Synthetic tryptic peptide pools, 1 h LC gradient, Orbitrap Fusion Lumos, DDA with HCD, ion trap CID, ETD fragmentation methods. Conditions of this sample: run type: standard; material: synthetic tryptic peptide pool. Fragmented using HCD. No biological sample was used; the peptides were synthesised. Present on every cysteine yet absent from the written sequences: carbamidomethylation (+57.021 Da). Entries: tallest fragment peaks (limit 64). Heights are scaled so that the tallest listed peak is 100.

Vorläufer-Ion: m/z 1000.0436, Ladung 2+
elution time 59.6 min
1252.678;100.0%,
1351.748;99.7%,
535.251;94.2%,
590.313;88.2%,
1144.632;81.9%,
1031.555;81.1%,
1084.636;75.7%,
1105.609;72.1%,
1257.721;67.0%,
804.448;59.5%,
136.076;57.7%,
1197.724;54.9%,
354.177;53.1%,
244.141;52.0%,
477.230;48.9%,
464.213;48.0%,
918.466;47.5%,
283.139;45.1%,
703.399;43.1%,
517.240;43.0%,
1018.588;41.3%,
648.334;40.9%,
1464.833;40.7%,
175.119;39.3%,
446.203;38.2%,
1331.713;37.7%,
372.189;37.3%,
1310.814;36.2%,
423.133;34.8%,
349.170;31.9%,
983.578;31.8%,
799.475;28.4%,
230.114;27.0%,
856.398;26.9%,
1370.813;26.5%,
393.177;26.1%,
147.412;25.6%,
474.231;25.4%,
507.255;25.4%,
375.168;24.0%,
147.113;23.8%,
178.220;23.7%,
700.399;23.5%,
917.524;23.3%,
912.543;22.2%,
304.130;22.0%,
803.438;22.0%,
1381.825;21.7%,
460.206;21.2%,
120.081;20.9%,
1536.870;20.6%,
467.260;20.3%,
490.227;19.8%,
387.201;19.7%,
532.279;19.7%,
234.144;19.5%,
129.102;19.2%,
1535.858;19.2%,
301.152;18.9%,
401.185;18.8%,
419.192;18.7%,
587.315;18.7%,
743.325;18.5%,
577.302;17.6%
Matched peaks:
147.113 y1
234.144 y2
349.170 y3
477.230 y4
590.313 y5
703.399 y6
804.448 y7
917.524 y8
1018.588 y9
1105.609 y10
1252.678 y11
1351.748 y12
1464.833 y13
1535.858 y14
393.177 b4
464.213 b5
535.251 b6
648.334 b7
129.102 y1-H2O
460.206 y4-NH3
375.168 b4-H2O
446.203 b5-H2O
517.240 b6-H2O
507.255 a6
230.114 int. SAA
120.081 F immonium
136.076 Y immonium
1536.870 y14 iso1
Putative peptide: AAYSAAIVFSTLTLLQDSK, confident
Formula: C91H147N21O29
Matched intensity: 50%
Cleavages seen: 15 of 18
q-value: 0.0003
Neutral mass: 1998.073 Da
Residues the ladder does not order: A1-S4